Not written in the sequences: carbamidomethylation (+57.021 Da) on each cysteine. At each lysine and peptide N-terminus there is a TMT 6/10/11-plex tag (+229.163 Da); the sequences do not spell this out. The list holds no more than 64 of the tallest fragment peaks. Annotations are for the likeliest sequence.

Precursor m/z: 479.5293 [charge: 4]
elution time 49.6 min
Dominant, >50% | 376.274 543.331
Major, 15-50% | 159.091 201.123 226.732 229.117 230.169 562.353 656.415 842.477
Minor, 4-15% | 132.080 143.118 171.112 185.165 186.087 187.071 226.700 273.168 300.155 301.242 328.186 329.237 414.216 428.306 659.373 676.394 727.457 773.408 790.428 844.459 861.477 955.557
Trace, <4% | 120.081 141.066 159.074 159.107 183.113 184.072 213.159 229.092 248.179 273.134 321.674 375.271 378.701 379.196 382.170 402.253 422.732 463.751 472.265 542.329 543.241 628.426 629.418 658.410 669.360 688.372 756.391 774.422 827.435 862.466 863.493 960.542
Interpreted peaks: 543.33 -> b3 | 376.27 -> y1 | 656.42 -> b4 | 842.48 -> b6 | 159.09 -> imm(W) | 201.12 -> int. DL-CO | 562.35 -> y2 | 230.17 -> cleaved tag | 229.12 -> int. DL | 329.24 -> b1 | 428.31 -> b2 | 955.56 -> b7 | 861.48 -> y5 | 727.46 -> b5 | 676.39 -> y3 | 171.11 -> int. VA | 773.41 -> y4-NH3 | 300.16 -> int. DLA | 659.37 -> y3-NH3 | 273.17 -> y2-NH3^2+ | 301.24 -> a1 | 186.09 -> int. AN | 143.12 -> int. VA-CO | 185.17 -> int. IV-CO | 187.07 -> int. AD | 328.19 -> int. VDL | 628.43 -> a4 | 213.16 -> int. IV | 862.47 -> y5 iso1 | 960.54 -> y6 | 422.73 -> y5-NH3^2+ | 472.27 -> y6-NH3^2+ | 159.07 -> int. AD-CO | 774.42 -> y4-NH3 iso1 | 229.09 -> int. NN
Ranking:
1. VVDLADIVANNWK [99%]
Modified residues: only the fixed ones
Molecular formula: C82[13C]8H145N19[15N]2O24
Calculated monoisotopic mass: 1914.0980 Da
Error: -5.2 ppm
Measured neutral mass: 1914.088 Da

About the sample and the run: Biological source: Arabidopsis thaliana. The sample: material: whole seedlings. Proteins were cut into peptides with trypsin. Instrument and fragmentation method: Q Exactive, HCD.